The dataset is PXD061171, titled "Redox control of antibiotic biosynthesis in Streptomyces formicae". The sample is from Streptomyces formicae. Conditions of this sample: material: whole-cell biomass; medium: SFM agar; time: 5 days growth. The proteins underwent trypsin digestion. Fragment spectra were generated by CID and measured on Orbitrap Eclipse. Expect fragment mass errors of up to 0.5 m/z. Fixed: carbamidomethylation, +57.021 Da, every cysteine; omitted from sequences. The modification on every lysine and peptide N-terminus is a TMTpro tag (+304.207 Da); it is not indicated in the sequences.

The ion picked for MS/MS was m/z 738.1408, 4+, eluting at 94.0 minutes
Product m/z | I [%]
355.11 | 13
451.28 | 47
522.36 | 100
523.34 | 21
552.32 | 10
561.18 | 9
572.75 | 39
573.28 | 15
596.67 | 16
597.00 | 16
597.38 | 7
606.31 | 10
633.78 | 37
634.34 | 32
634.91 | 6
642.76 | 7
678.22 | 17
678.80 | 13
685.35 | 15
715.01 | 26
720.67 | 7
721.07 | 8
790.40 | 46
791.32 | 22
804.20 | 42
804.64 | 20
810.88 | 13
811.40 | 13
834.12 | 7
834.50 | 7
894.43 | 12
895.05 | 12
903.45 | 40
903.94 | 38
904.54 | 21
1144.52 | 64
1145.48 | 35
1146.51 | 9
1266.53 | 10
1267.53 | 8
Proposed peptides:
1. WDPSPAGEPPNDLDIIAATYAK (0.90)
PTMs: only the fixed ones | Chemical formula: C122[13C]14H207N27[15N]4O41 | Calculated mass: 2948.5417 Da | Precursor error: -2.6 ppm | Intensity explained: 51% | Bond coverage: 6 of 21 | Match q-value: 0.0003 | From protein: TerD domain-containing protein (KY5_5934c, A0A291QH69) | Location: 17-38 | Taxon: Streptomyces formicae | Observed mass: 2948.534 Da | Stretches of unproven order: W1-D2, P3-S4, P5-E8, P9-T19
Marked peaks: 451.28 y1; 522.36 y2; 523.34 y2 M+1; 572.75 b8++; 606.31 b2; 685.35 y3; 790.40 b4; 791.32 b4 M+1; 894.43 y14-H2O++; 903.45 y14++; 1144.52 b8; 1145.48 b8 M+1